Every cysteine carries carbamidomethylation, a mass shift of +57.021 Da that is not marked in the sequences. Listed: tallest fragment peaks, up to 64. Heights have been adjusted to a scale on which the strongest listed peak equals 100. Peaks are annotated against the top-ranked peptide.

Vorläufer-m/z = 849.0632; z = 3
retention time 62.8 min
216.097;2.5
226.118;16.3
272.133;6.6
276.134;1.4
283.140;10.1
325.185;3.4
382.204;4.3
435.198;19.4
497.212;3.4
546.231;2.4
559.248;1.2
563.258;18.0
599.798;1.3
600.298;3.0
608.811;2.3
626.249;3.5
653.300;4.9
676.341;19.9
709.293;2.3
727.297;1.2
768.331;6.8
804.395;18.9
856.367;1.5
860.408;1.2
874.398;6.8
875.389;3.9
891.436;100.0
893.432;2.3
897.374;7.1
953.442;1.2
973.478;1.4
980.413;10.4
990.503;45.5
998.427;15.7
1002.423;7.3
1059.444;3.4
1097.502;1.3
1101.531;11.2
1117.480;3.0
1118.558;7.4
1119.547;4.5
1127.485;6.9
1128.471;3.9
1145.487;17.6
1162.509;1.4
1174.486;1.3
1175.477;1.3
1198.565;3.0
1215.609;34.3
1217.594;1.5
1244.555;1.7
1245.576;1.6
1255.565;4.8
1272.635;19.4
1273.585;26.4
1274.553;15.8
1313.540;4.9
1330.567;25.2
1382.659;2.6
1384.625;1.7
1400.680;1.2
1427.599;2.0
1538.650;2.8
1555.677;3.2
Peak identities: 272.133: y2 | 435.198: y3 | 563.258: y4 | 676.341: y5 | 804.395: y6 | 891.436: y7 | 990.503: y8 | 1118.558: y9 | 1215.609: y10 | 1272.635: y11 | 1400.680: y12 | 653.300: b6 | 768.331: b7 | 897.374: b8 | 998.427: b9 | 1145.487: b10 | 1330.567: b12 | 1555.677: b14 | 546.231: y4-NH3 | 874.398: y7-NH3 | 973.478: y8-NH3 | 1101.531: y9-NH3 | 599.798: y10-NH3^2 | 980.413: b9-H2O | 1127.485: b10-H2O | 1313.540: b12-NH3 | 1538.650: b14-NH3 | 216.097: int. SQ | 226.118: int. PQ | 276.134: int. FQ | 283.140: int. QGP | 325.185: int. PQV | 497.212: int. DPFH
Top candidate: VGDPFHDETFQGPQVSQLQYD(-h2o)R
Estimated confidence: 0.85
Close rivals: another sequence or form (confidence 0.15)
Modifications: dehydration on D21
Molecular formula: C113H161N31O37
Monoisotopic mass: 2544.1670 Da
Mass error: +0.3 ppm
Intensity explained: 80%
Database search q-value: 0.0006
Neutral mass: 2544.168 Da

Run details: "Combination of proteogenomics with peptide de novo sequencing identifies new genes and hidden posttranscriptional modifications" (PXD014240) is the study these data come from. Taxonomy: Sordaria macrospora. Recorded for this sample: strain: R19027 (wild type); genotype: wild type; genome: PRJNA391581; material: mycelium; time: 7 days; medium: BMM liquid medium; method: trypsin digestion, pH 8. Cleaved with trypsin.